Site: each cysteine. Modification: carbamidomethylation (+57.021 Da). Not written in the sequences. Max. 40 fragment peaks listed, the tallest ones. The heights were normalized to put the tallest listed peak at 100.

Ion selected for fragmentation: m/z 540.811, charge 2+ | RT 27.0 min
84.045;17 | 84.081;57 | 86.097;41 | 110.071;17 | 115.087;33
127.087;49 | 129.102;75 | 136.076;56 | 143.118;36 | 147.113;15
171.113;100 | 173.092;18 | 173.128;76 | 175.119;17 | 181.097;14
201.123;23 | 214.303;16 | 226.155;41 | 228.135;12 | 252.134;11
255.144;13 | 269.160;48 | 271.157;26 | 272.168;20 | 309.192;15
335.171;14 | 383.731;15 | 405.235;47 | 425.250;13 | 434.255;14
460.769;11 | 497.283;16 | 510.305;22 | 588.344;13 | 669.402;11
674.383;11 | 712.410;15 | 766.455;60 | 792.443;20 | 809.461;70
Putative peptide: not identified

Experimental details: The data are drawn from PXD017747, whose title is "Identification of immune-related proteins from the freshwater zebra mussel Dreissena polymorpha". Sample source (organism): Dreissena polymorpha. The sample was digested using trypsin. Note that the instrument was Q Exactive HF.